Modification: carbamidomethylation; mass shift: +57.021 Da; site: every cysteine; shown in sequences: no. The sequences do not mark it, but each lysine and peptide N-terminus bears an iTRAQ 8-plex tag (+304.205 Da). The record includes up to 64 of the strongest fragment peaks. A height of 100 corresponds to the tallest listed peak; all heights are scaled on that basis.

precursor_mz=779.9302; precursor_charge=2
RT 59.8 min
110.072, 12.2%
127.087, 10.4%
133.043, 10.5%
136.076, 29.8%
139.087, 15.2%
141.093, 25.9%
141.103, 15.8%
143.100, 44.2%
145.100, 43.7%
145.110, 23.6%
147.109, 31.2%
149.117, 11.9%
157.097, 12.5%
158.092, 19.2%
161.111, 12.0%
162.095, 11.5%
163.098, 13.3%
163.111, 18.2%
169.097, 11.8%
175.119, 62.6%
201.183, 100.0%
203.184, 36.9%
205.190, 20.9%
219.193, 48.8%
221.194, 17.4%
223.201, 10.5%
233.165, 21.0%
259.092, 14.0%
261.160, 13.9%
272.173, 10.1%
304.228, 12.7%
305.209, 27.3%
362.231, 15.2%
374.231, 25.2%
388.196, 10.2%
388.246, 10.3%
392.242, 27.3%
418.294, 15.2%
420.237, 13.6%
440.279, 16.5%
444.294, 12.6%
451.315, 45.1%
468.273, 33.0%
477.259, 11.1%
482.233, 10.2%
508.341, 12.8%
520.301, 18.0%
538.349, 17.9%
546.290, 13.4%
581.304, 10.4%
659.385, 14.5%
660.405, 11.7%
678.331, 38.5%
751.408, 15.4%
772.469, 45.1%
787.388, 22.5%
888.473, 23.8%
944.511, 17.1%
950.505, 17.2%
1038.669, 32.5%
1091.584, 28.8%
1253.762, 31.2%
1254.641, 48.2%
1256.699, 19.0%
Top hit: YFGDIISVGQR (confidence 0.99)
PTMs: only the fixed ones
Chemical formula: C64[13C]7H111N18[15N]O20
Monoisotopic mass: 1557.8458 Da
Error: +0.0 ppm
Share of listed intensity explained: 22%
Bond coverage: 7 of 10
From protein: Isochorismatase domain-containing protein 1 (ISOC1, Q96CN7)
Location: 132-142
Protein's organism: Homo sapiens
Order taken from the database: G3-D4, S7-G9
Marked peaks:
110.072, 12.2% "unassigned"
127.087, 10.4% "unassigned"
133.043, 10.5% "unassigned"
136.076, 29.8% "Y immonium"
139.087, 15.2% "unassigned"
141.093, 25.9% "unassigned"
141.103, 15.8% "unassigned"
143.100, 44.2% "unassigned"
145.100, 43.7% "unassigned"
145.110, 23.6% "unassigned"
147.109, 31.2% "unassigned"
149.117, 11.9% "unassigned"
157.097, 12.5% "unassigned"
158.092, 19.2% "y1-NH3"
161.111, 12.0% "unassigned"
162.095, 11.5% "unassigned"
163.098, 13.3% "unassigned"
163.111, 18.2% "unassigned"
169.097, 11.8% "unassigned"
175.119, 62.6% "y1"
201.183, 100.0% "unassigned"
203.184, 36.9% "unassigned"
205.190, 20.9% "unassigned"
219.193, 48.8% "unassigned"
221.194, 17.4% "unassigned"
223.201, 10.5% "unassigned"
233.165, 21.0% "unassigned"
259.092, 14.0% "unassigned"
261.160, 13.9% "unassigned"
272.173, 10.1% "unassigned"
304.228, 12.7% "unassigned"
305.209, 27.3% "unassigned"
362.231, 15.2% "unassigned"
374.231, 25.2% "unassigned"
388.196, 10.2% "unassigned"
388.246, 10.3% "unassigned"
392.242, 27.3% "unassigned"
418.294, 15.2% "unassigned"
420.237, 13.6% "unassigned"
440.279, 16.5% "a1"
444.294, 12.6% "unassigned"
451.315, 45.1% "unassigned"
468.273, 33.0% "b1"
477.259, 11.1% "unassigned"
482.233, 10.2% "unassigned"
508.341, 12.8% "unassigned"
520.301, 18.0% "unassigned"
538.349, 17.9% "unassigned"
546.290, 13.4% "y5"
581.304, 10.4% "unassigned"
659.385, 14.5% "y6"
660.405, 11.7% "unassigned"
678.331, 38.5% "unassigned"
751.408, 15.4% "unassigned"
772.469, 45.1% "y7"
787.388, 22.5% "b4"
888.473, 23.8% "unassigned"
944.511, 17.1% "y9"
950.505, 17.2% "unassigned"
1038.669, 32.5% "unassigned"
1091.584, 28.8% "y10"
1253.762, 31.2% "unassigned"
1254.641, 48.2% "unassigned"
1256.699, 19.0% "b9"

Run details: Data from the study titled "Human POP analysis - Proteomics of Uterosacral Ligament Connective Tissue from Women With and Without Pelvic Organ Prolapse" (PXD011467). Taxonomy: Homo sapiens. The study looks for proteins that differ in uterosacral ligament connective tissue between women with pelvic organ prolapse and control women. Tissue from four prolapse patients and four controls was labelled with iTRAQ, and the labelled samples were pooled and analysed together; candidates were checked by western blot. Conditions of this sample: material: uterosacral ligament connective tissue. For digestion, trypsin was used. The mass spectrometer was Q Exactive.